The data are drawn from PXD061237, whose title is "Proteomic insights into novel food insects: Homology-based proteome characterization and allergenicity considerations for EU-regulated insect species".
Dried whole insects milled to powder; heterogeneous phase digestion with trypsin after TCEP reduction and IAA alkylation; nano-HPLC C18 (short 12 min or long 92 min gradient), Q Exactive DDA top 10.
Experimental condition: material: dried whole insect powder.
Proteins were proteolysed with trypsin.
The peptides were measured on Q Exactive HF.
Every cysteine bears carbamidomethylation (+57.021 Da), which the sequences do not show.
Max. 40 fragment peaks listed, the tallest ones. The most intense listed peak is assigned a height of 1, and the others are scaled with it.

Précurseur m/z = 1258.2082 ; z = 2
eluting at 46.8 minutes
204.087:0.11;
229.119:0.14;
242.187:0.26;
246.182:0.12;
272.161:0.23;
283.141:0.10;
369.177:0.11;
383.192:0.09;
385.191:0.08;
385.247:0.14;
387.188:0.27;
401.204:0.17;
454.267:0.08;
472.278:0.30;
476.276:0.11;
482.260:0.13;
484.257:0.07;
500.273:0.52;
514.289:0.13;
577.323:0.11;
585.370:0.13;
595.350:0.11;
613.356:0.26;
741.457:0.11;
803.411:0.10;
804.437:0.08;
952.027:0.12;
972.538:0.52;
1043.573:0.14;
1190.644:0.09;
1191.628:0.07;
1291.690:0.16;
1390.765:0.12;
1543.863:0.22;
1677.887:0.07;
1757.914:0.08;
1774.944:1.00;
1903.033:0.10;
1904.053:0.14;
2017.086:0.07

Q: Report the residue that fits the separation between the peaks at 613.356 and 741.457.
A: That is a gap of 128.101, so it matches lysine (K) (residue mass 128.095).

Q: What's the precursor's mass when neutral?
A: A neutral mass of 2514.402 Da follows from (m/z − 1.00728) × 2.

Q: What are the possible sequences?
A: VETGILKPGMVVTFAPANLTTEVK, probability 99%

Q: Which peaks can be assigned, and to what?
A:
mz,ion
1774.944,y17+
972.538,y9+
500.273,b5+
472.278,a5+
387.188,b4+
613.356,b6+
242.187,int. LK
272.161,int. TGI
1543.863,b15+
401.204,int. ETGI
1291.690,y12+
1043.573,y10+
385.247,int. TGIL
229.119,b2+
482.260,b5-H2O+
246.182,y2+
1390.765,y13+
952.027,y18++
476.276,y4+
577.323,y5+
369.177,b4-H2O+
741.457,b7+
595.350,b6-H2O+
1903.033,y18+
283.141,int. PAN
1190.644,y11+
804.437,y7+
1757.914,y17-NH3+
385.191,int. PGMV
484.257,int. PGMVV
1677.887,y16+

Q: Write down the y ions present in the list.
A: y2, y4, y5, y7, y9, y10, y11, y12, y13, y16, y17 and y18.

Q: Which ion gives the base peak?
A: At m/z 1774.944: y17+, corresponding to the last 17 residues (PGMVVTFAPANLTTEVK), charge 1+.